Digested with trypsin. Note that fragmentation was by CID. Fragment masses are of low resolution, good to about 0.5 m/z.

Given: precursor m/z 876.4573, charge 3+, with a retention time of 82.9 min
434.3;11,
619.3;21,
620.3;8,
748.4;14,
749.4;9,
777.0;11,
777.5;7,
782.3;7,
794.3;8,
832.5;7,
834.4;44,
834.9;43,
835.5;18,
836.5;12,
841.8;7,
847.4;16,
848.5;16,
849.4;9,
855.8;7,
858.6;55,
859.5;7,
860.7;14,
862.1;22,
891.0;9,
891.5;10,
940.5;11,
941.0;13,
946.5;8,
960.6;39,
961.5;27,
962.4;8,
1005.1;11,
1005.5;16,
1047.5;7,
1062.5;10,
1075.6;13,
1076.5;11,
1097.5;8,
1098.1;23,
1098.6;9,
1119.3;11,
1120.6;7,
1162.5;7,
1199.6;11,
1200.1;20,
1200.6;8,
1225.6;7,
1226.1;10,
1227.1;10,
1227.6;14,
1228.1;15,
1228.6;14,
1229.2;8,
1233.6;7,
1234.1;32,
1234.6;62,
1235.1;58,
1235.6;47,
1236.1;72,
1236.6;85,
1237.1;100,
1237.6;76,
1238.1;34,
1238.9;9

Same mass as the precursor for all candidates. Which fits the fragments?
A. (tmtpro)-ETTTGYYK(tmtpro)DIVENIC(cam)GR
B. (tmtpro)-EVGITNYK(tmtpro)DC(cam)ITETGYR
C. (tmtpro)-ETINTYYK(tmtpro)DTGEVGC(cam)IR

The answer is A, (tmtpro)-ETTTGYYK(tmtpro)DIVENIC(cam)GR. Matched b and y fragment ions: 18 for A, 4 for B and 6 for C.

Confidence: high, 99%
Assigned peaks:
- 834.4: b9++
- 960.6: y8
- 961.5: y8 iso1
- 1098.1: y16++
- 619.3: y5
- 847.4: y7
- 1005.5: b12++
- 748.4: y6
- 1227.6: b16++
- 1075.6: y9
- 941.0: b11++
- 777.0: b8++
- 1076.5: y9 iso1
- 434.3: b1
- 891.5: b10++
- 1062.5: b13++
- 749.4: y6 iso1
- 794.3: b5
- 620.3: y5 iso1
- 1120.6: b7
- 1047.5: y15++